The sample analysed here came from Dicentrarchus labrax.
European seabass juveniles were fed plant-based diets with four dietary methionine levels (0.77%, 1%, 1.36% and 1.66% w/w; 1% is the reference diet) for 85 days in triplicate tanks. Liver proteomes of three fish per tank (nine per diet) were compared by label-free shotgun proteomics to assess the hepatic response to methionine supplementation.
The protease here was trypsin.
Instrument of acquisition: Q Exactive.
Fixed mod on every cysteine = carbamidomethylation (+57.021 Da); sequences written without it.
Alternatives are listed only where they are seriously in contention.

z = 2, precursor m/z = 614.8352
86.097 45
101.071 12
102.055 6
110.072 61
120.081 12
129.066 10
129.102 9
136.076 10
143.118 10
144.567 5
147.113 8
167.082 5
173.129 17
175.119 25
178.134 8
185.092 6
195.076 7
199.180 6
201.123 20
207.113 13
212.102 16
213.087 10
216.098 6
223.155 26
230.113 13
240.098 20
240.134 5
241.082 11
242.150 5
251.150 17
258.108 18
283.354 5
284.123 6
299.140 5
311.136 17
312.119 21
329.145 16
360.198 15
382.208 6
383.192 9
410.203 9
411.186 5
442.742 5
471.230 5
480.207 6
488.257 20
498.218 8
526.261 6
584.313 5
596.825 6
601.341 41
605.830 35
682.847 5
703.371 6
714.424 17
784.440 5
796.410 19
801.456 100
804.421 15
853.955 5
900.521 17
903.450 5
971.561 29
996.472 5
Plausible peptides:
#1 QEAVSLLQGQR	0.99
Calculated monoisotopic mass: 1227.6571 Da
Precursor error: -1.1 ppm
Intensity explained: 60%
Bond coverage: 8 of 10
Protein match: Adapter molecule crk (crk, A0A8P4K6U8)
Protein's organism: Dicentrarchus labrax
Order not shown by the fragments: Q1-E2, G9-Q10
Peak annotations: 801.456 [y7], 86.097 [imm(L/I)], 601.341 [y5], 605.830 [parent-H2O++], 971.561 [y9], 175.119 [y1], 312.119 [b3-NH3], 240.098 [b2-H2O], 488.257 [y4], 201.123 [internal-SL], 258.108 [b2], 900.521 [y8], 311.136 [b3-H2O], 173.129 [internal-SL-CO], 714.424 [y6], 329.145 [b3], 360.198 [y3], 230.113 [a2], 101.071 [a1], 241.082 [b2-NH3], 410.203 [b4-H2O], 498.218 [b5-NH3], 102.055 [imm(E)], 584.313 [y5-NH3], 411.186 [b4-NH3], 242.150 [internal-LQ], 471.230 [y4-NH3]